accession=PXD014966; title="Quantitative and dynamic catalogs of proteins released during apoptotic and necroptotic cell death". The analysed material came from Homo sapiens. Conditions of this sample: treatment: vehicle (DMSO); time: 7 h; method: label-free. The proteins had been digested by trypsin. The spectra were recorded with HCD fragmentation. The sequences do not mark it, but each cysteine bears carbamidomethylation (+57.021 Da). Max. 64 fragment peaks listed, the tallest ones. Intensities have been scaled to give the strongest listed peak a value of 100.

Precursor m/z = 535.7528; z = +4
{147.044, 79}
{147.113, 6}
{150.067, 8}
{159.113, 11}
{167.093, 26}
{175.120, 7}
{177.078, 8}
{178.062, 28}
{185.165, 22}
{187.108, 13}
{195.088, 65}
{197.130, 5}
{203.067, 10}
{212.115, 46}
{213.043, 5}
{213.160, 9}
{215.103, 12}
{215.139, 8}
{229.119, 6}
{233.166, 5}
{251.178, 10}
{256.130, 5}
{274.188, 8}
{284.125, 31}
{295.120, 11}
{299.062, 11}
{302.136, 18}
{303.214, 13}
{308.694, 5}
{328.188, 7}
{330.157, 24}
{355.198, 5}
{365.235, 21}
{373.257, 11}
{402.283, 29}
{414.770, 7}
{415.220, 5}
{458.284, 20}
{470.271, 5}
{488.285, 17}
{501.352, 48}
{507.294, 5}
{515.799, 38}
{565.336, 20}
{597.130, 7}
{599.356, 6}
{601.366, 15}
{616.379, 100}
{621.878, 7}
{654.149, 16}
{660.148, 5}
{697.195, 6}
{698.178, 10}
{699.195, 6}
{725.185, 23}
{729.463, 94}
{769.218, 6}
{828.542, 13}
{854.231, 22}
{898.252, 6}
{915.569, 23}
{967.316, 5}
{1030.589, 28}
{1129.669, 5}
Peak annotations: 147.113 (y1) | 159.113 (int SV-CO) | 167.093 (a2) | 177.078 (b2-H2O) | 185.165 (int LV-CO) | 187.108 (int SV) | 195.088 (b2) | 203.067 (int DS) | 213.160 (int LV) | 215.103 (int VD) | 229.119 (int LD) | 251.178 (y4 2+) | 284.125 (int VDS-H2O) | 302.136 (int VDS) | 303.214 (y2) | 308.694 (y5 2+) | 328.188 (int LVD) | 330.157 (a3) | 365.235 (y6 2+) | 402.283 (y3) | 414.770 (y7 2+) | 415.220 (int LVDS) | 458.284 (y8 2+) | 470.271 (int DVVR) | 501.352 (y4) | 507.294 (y9-NH3 2+) | 515.799 (y9 2+) | 565.336 (y10 2+) | 599.356 (y5-NH3) | 616.379 (y5) | 621.878 (y11 2+) | 698.178 (b6) | 729.463 (y6) | 769.218 (b7) | 828.542 (y7) | 898.252 (b8) | 915.569 (y8) | 1030.589 (y9) | 1129.669 (y10)
Putative IDs:
  GHYTEGAELVDSVLDVVRK + an iron(III) ion in place of three protons (+52.911 Da) (site open) [high, 90%]